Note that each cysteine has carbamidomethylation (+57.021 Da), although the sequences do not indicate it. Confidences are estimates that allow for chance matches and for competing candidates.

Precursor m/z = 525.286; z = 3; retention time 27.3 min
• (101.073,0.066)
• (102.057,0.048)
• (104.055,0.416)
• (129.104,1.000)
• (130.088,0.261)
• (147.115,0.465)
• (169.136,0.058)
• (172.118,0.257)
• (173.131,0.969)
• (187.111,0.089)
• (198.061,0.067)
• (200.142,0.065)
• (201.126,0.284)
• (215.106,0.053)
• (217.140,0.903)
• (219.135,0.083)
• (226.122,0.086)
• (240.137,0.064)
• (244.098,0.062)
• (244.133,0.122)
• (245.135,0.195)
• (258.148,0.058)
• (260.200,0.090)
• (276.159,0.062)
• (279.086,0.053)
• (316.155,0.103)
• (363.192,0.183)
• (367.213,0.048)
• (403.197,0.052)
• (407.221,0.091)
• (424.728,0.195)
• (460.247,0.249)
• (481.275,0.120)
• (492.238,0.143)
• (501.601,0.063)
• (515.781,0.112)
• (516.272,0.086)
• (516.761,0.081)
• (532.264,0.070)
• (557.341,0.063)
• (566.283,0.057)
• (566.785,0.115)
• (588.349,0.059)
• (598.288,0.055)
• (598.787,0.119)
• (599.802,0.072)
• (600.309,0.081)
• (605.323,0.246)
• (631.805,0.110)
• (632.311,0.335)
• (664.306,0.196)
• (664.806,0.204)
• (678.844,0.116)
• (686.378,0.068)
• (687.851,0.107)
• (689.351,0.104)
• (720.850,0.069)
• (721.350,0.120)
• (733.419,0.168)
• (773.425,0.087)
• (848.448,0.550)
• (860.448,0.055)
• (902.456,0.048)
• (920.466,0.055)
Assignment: AKEEKQDLNEELK (prob. 90%)
Modified residues: none
Elemental formula: C66H112N18O26
Explained intensity: 22%
Bonds covered: 5 of 12
Protein match: Protein GrpE (grpE, A0AAW9JZN9)
Organism: Carnobacterium maltaromaticum
Observed mass: 1572.836 Da
Stretches of unproven order: E3-Q6, D7-E11
Marked peaks:
• (101.073,0.066) Q immonium
• (102.057,0.048) E immonium
• (104.055,0.416) none
• (129.104,1.000) y1-H2O+
• (130.088,0.261) y1-NH3+
• (147.115,0.465) y1+
• (169.136,0.058) none
• (172.118,0.257) none
• (173.131,0.969) none
• (187.111,0.089) none
• (198.061,0.067) none
• (200.142,0.065) b2+
• (201.126,0.284) none
• (215.106,0.053) none
• (217.140,0.903) none
• (219.135,0.083) none
• (226.122,0.086) none
• (240.137,0.064) none
• (244.098,0.062) none
• (244.133,0.122) none
• (245.135,0.195) none
• (258.148,0.058) none
• (260.200,0.090) y2+
• (276.159,0.062) none
• (279.086,0.053) none
• (316.155,0.103) none
• (363.192,0.183) none
• (367.213,0.048) none
• (403.197,0.052) none
• (407.221,0.091) none
• (424.728,0.195) none
• (460.247,0.249) none
• (481.275,0.120) none
• (492.238,0.143) none
• (501.601,0.063) y12+++
• (515.781,0.112) none
• (516.272,0.086) none
• (516.761,0.081) none
• (532.264,0.070) none
• (557.341,0.063) none
• (566.283,0.057) none
• (566.785,0.115) none
• (588.349,0.059) none
• (598.288,0.055) none
• (598.787,0.119) none
• (599.802,0.072) none
• (600.309,0.081) none
• (605.323,0.246) none
• (631.805,0.110) none
• (632.311,0.335) none
• (664.306,0.196) none
• (664.806,0.204) none
• (678.844,0.116) y11-H2O++
• (686.378,0.068) none
• (687.851,0.107) y11++
• (689.351,0.104) none
• (720.850,0.069) none
• (721.350,0.120) none
• (733.419,0.168) none
• (773.425,0.087) none
• (848.448,0.550) none
• (860.448,0.055) y7+
• (902.456,0.048) none
• (920.466,0.055) none
Further peaks fit a co-eluting peptide: SLDKIESEK [z=2] - b2+ at 201.126, y2+ at 276.159, b3+ at 316.155, y3+ at 363.192, y4+ at 492.238, b5+ at 557.341, y5+ at 605.323, b6+ at 686.378, y6+ at 733.419, y7+ at 848.448, b8+ at 902.456

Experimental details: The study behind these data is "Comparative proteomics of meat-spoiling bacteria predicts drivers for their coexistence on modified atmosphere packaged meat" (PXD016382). Proteins were cut into peptides with trypsin. Spectra were acquired by HCD fragmentation; the instrument was Q Exactive HF-X.